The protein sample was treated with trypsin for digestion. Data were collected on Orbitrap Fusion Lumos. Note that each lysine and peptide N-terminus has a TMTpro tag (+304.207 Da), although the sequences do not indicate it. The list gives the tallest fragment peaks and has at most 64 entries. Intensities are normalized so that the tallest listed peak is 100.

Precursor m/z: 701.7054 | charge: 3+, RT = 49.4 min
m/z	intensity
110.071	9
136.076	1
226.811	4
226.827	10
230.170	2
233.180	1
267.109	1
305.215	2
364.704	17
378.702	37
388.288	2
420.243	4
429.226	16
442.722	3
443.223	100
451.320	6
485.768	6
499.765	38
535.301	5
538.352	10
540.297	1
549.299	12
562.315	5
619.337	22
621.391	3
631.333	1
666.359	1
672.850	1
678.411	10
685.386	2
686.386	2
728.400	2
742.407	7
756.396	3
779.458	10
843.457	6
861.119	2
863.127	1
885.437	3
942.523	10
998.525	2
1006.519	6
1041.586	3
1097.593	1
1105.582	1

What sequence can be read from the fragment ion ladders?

The precursor at m/z 701.7054, charge 3+, has a neutral mass of 2102.094 Da.

Beginning at water plus a proton (19.018), read the y ions from the C-terminus:
y1 451.320: +432.302 = K(+304.21)
y2 538.352: +87.032 = S
y3 685.386: +147.034 = M(+15.99)
y4 742.407: +57.021 = G
y5 843.457: +101.050 = T
y6 1006.519: +163.062 = Y
y7 1105.582: +99.063 = V
From the last y ion up to MH+: 997.52 = a gap that this step does not resolve

b ladder as read from the N-terminus, with a proton (1.007) as the base:
b1 420.243: +419.236 = D with the terminal +304.21
b3 562.315: +142.072 = perhaps A + A
b4 619.337: +57.022 = G
b5 756.396: +137.059 = H
b6 885.437: +129.041 = E
b7 998.525: +113.088 = L/I
b8 1097.593: +99.068 = V

Partial sequence: D[gap 142.072]GHELVYTGM(ox)SK. L is written for L/I.

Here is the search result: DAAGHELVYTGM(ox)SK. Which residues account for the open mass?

AA weighs 142.074, for the gap of 142.072.
The peptide's calculated mass is 2102.096 Da.

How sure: confident
Peaks accounted for:
- y1 +K, 451.320
- y2 +S, 538.352
- y3 +M(ox), 685.386
- y4 +G, 742.407
- y5 +T, 843.457
- y6 +Y, 1006.519
- y7 +V, 1105.582
- b1 +D, 420.243
- b3 +AA, 562.315
- b4 +G, 619.337
- b5 +H, 756.396
- b5(2+), 378.702
- b6 +E, 885.437
- b6(2+), 443.223
- b7 +L, 998.525
- b7(2+), 499.765
- b8 +V, 1097.593
- b8(2+), 549.299
- y3-CH4SO, 621.391
- y4-CH4SO, 678.411
- y5-CH4SO, 779.458
- y6-CH4SO, 942.523
- y7-CH4SO, 1041.586
- b8-H2O(2+), 540.297
- a5, 728.400
- HE internal, 267.109
- imm. H, 110.071
- imm. Y, 136.076
- tag ion, 305.215